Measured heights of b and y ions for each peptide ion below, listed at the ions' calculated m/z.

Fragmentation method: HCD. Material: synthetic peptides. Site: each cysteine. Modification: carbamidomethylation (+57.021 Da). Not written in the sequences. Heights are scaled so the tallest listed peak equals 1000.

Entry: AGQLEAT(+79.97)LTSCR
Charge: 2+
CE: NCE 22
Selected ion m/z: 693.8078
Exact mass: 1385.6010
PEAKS
(129.066 : 70) <b(2)>
(175.119 : 140) <y(1)>
(257.124 : 780) <b(3)>
(335.150 : 140) <y(2)>
(370.208 : 490) <b(4)>
(422.182 : 700) <y(3)>
(499.251 : 510) <b(5)>
(523.229 : 1000) <y(4)>
(565.749 : 150) <y(9)^2>
(570.288 : 310) <b(6)>
(629.779 : 260) <y(10)^2>
(636.313 : 630) <y(5)>
(817.327 : 370) <y(6)>
(864.386 : 100) <b(8)>
(888.365 : 830) <y(7)>
(965.434 : 180) <b(9)>
(1017.407 : 700) <y(8)>
(1130.491 : 510) <y(9)>

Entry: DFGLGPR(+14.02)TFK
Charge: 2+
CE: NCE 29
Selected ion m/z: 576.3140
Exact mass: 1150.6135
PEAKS
(147.113 : 90) <y(1)>
(263.103 : 260) <b(2)>
(294.181 : 30) <y(2)>
(320.124 : 650) <b(3)>
(360.214 : 70) <y(6)^2>
(395.229 : 20) <y(3)>
(416.756 : 140) <y(7)^2>
(433.208 : 50) <b(4)>
(445.266 : 550) <y(8)^2>
(490.230 : 40) <b(5)>
(518.801 : 590) <y(9)^2>
(662.398 : 280) <y(5)>
(719.420 : 1000) <y(6)>
(757.399 : 20) <b(7)>
(832.504 : 160) <y(7)>
(858.447 : 50) <b(8)>
(889.525 : 720) <y(8)>
(1005.515 : 120) <b(9)>

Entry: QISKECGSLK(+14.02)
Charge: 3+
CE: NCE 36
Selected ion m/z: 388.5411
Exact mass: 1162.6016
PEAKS
(161.128 : 760) <y(1)>
(274.213 : 350) <y(2)>
(289.652 : 30) <y(5)^2>
(361.245 : 270) <y(3)>
(418.221 : 100) <y(7)^2>
(418.266 : 680) <y(4)>
(461.737 : 190) <y(8)^2>
(578.297 : 810) <y(5)>
(586.320 : 20) <b(5)>
(707.339 : 1000) <y(6)>
(835.434 : 50) <y(7)>
(922.466 : 50) <y(8)>

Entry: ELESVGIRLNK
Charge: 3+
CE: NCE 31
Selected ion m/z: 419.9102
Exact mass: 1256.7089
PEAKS
(147.113 : 260) <y(1)>
(243.134 : 70) <b(2)>
(261.156 : 80) <y(2)>
(265.674 : 20) <y(4)^2>
(322.216 : 30) <y(5)^2>
(350.727 : 760) <y(6)^2>
(374.240 : 40) <y(3)>
(400.261 : 390) <y(7)^2>
(443.777 : 710) <y(8)^2>
(499.287 : 780) <b(9)^2>
(508.298 : 360) <y(9)^2>
(530.341 : 190) <y(4)>
(564.840 : 30) <y(10)^2>
(643.425 : 70) <y(5)>
(700.446 : 1000) <y(6)>
(799.515 : 150) <y(7)>
(886.547 : 80) <y(8)>

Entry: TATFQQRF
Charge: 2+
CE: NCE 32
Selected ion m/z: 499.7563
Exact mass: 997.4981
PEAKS
(166.086 : 60) <y(1)>
(173.092 : 490) <b(2)>
(274.140 : 90) <b(3)>
(289.656 : 20) <y(4)^2>
(322.187 : 80) <y(2)>
(363.190 : 70) <y(5)^2>
(413.714 : 30) <y(6)^2>
(417.217 : 20) <b(7)^2>
(450.246 : 290) <y(3)>
(578.305 : 740) <y(4)>
(725.373 : 620) <y(5)>
(826.421 : 1000) <y(6)>
(897.458 : 110) <y(7)>

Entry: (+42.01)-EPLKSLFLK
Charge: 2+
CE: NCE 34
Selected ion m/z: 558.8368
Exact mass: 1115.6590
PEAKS
(147.113 : 180) <y(1)>
(260.197 : 90) <y(2)>
(269.113 : 70) <b(2)>
(368.242 : 20) <y(6)^2>
(407.265 : 50) <y(3)>
(424.784 : 20) <y(7)^2>
(473.310 : 1000) <y(8)^2>
(520.349 : 20) <y(4)>
(607.381 : 140) <y(5)>
(710.408 : 10) <b(6)>
(735.476 : 230) <y(6)>
(848.560 : 100) <y(7)>
(945.613 : 130) <y(8)>

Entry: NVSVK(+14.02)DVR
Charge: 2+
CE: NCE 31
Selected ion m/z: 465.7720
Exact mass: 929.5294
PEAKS
(175.119 : 240) <y(1)>
(214.119 : 240) <b(2)>
(266.166 : 20) <y(4)^2>
(274.187 : 710) <y(2)>
(301.151 : 20) <b(3)>
(315.700 : 50) <y(5)^2>
(359.216 : 590) <y(6)^2>
(389.214 : 70) <y(3)>
(408.751 : 250) <y(7)^2>
(531.325 : 180) <y(4)>
(630.393 : 120) <y(5)>
(657.357 : 340) <b(6)>
(717.425 : 1000) <y(6)>
(756.425 : 20) <b(7)>
(816.494 : 20) <y(7)>